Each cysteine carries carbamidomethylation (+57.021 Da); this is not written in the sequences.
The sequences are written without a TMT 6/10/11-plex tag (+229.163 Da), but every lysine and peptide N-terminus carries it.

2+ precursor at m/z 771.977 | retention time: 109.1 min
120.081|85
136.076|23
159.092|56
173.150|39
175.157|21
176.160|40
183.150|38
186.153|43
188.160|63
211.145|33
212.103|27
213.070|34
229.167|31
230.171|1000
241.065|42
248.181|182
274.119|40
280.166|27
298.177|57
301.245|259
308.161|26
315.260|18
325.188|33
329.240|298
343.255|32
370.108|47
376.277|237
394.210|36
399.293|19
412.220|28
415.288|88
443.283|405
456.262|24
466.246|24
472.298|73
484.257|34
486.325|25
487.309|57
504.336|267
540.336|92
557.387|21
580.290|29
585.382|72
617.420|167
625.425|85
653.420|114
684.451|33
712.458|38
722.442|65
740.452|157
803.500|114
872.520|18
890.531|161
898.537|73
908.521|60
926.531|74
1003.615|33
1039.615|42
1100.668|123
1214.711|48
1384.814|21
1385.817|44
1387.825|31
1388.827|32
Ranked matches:
1. VNPLSWIQK (secure)
Monoisotopic mass: 1541.9335 Da | Matched intensity: 79% | Cleavages seen: 8 of 8 | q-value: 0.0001
Fragment annotation:
| m/z | ion |
|---|---|
| 159.092 | imm(W) |
| 183.150 | PL-CO internal |
| 211.145 | PL internal |
| 212.103 | NP internal |
| 230.171 | tag ion |
| 274.119 | SW internal |
| 280.166 | PLS-H2O internal |
| 298.177 | PLS internal |
| 301.245 | a1 |
| 325.188 | NPL internal |
| 329.240 | b1 |
| 376.277 | y1 |
| 412.220 | NPLS internal |
| 415.288 | a2 |
| 443.283 | b2 |
| 484.257 | PLSW internal |
| 486.325 | y2-H2O |
| 487.309 | y2-NH3 |
| 504.336 | y2 |
| 540.336 | b3 |
| 617.420 | y3 |
| 625.425 | a4 |
| 653.420 | b4 |
| 712.458 | a5 |
| 722.442 | b5-H2O |
| 740.452 | b5 |
| 803.500 | y4 |
| 872.520 | y5-H2O |
| 890.531 | y5 |
| 898.537 | a6 |
| 908.521 | b6-H2O |
| 926.531 | b6 |
| 1003.615 | y6 |
| 1039.615 | b7 |
| 1100.668 | y7 |
| 1214.711 | y8 |

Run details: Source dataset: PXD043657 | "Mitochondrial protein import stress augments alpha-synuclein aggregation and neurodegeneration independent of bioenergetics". Taxon: Mus musculus. Experimental condition: material: spinal cord, Triton X-100 insoluble fraction; extract: 0.5% Triton X-100 insoluble fraction. Proteolysis: trypsin. Analysis was carried out on Orbitrap Fusion Lumos.